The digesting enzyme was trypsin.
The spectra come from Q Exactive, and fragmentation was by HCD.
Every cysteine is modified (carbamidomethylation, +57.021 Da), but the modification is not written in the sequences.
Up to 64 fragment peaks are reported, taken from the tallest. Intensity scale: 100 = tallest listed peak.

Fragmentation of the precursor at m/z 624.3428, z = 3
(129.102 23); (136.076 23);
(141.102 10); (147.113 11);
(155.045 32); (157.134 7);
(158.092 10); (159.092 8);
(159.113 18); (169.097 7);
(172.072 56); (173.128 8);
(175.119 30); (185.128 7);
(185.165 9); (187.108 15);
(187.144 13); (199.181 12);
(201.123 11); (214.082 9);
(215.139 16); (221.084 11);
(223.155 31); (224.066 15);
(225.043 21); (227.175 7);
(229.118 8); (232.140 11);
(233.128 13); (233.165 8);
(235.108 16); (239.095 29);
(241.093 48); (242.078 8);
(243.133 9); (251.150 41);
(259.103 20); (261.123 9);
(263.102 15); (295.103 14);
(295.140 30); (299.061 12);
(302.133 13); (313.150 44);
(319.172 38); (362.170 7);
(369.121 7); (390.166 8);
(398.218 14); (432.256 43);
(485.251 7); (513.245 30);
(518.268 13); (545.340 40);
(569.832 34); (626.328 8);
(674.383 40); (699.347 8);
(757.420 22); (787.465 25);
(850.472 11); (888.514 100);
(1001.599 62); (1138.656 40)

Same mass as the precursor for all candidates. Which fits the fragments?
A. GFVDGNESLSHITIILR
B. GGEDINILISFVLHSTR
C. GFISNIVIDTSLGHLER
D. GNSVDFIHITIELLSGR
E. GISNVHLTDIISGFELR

GNSVDFIHITIELLSGR, option D. Compare the matched b and y ions: 1 for A, 1 for B, 1 for C, 15 for D and 1 for E.

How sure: probable
Fragment matches:
y8 888.514
y9 1001.599
b2 172.072
b3-H2O 241.093
y4 432.256
int. IH 251.150
y5 545.340
y6 674.383
y10 1138.656
y3 319.172
y10²⁺ 569.832
b2-NH3 155.045
int. IH-CO 223.155
y1 175.119
int. DFIH 513.245
y7 787.465
y13²⁺ 757.420
b3 259.103
int. SV-CO 159.113
int. DF-CO 235.108
int. IT 215.139
int. SV 187.108
int. DF 263.102
int. FIH 398.218
int. IT-CO 187.144
int. SVD 302.133
int. LL-CO 199.181
int. LS 201.123
y2 232.140
y15²⁺ 850.472
y1-NH3 158.092
int. IE 243.133
b3-NH3 242.078
int. LS-CO 173.128
int. LL 227.175
int. VDF 362.170
int. SV-H2O 169.097